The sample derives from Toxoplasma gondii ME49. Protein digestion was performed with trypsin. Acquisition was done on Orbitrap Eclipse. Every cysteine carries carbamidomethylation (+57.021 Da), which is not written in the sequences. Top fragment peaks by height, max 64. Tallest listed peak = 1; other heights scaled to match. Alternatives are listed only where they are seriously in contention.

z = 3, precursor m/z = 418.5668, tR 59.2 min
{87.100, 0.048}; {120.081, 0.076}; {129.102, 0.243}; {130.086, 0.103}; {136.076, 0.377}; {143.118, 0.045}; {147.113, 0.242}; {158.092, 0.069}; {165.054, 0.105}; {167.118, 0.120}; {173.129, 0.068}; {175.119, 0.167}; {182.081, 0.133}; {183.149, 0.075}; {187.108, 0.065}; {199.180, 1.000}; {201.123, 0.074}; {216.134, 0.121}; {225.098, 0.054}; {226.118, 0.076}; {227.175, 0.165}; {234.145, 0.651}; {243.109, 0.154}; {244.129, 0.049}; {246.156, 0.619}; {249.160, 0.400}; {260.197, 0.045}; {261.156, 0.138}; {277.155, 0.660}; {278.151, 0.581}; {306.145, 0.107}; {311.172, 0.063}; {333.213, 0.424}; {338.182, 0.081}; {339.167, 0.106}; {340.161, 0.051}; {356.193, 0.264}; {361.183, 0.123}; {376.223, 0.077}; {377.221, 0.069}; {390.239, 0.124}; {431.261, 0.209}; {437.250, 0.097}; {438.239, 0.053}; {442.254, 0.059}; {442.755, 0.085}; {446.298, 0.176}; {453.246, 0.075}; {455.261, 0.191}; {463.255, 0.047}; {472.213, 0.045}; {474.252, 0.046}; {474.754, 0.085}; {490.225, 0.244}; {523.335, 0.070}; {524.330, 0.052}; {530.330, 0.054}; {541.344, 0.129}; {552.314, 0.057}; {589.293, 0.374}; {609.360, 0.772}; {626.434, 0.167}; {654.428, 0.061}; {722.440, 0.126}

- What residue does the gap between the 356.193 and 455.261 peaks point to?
  The gap comes to 99.068. The residue that fits is valine (V), residue mass 99.068.

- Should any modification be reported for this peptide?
  None.

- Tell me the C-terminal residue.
  Residue: arginine (R).

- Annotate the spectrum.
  [(175.119, "y(1) +R"), (246.156, "y(2) +A"), (361.183, "y(3) +D"), (490.225, "y(4) +E"), (589.293, "y(5) +V"), (243.109, "b(2) +QN"), (356.193, "b(3) +I"), (455.261, "b(4) +V"), (552.314, "b(5) +P"), (158.092, "y(1)-NH3"), (472.213, "y(4)-H2O"), (225.098, "b(2)-H2O"), (338.182, "b(3)-H2O"), (339.167, "b(3)-NH3"), (437.250, "b(4)-H2O"), (438.239, "b(4)-NH3")]

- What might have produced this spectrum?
  QNIVPIVEDAR
Conf.: very strong, 99%

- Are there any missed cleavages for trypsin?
  Missed sites: 0.

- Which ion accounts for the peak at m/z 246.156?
  The identity of the m/z 246.156 peak is y(2): the last 2 residues (AR), charge 1+.

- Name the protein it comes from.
  rRNA 2'-O-methyltransferase fibrillarin (TGME49_311430, A0A125YVR6), residues 192 to 202.